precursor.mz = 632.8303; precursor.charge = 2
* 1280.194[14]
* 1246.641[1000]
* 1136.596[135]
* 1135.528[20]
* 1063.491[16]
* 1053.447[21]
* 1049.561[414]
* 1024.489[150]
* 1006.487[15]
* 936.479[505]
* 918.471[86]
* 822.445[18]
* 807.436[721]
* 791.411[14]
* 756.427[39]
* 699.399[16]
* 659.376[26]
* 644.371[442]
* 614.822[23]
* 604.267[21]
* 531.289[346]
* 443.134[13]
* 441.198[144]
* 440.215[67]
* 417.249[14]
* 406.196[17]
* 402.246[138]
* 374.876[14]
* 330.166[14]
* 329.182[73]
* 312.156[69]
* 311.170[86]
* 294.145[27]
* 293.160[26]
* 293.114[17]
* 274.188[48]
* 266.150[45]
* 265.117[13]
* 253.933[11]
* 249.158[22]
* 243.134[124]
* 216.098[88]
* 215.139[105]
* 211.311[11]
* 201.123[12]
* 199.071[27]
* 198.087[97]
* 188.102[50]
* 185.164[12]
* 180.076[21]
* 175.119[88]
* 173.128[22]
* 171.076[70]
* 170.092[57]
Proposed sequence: QSLEYLEQVR
Match confidence: confident, 99%
PTMs: none | Molecular formula: C55H89N15O19 | Mass error: +0.1 ppm | Intensity explained: 70% | Cleavages seen: 9 of 9 | Protein: GTP-binding protein 4 (GTPBP4, Q9BZE4) | Position in protein: 146-155 | Observed mass: 1263.646 Da | Residues the ladder does not order: none
Ion assignments: y1 +R (175.12); y2 +V (274.19); y3 +Q (402.25); y4 +E (531.29); y5 +L (644.37); y6 +Y (807.44); y7 +E (936.48); y8 +L (1049.56); y9 +S (1136.60); b2 +QS (216.10); b3 +L (329.18); y7-18 (918.47); b2-18 (198.09); b2-17 (199.07); b3-18 (311.17); b3-17 (312.16); b4-18 (440.22); b4-17 (441.20); b5-17 (604.27); a2 (188.10); int(SL-28) (173.13); int(SL) (201.12); int(LE-28) (215.14); int(LE) (243.13); int(EY-28) (265.12); int(EY) (293.11); int(SLE) (330.17); int(LEY) (406.20)

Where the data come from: This sample is of Homo sapiens origin. The sample: strain: HCT116; material: cells; treatment: doxorubicin and biotin; dose: doxorubicin 1 µM; biotin 50 µM; time: 24 h; medium: McCoy's 5A with dialyzed FBS; extract: streptavidin enrichment of biotinylated proteins. The proteins had been digested by trypsin. Analysis was carried out on Q Exactive. Where isotope peaks gave a fragment's charge, it was converted to its singly charged m/z.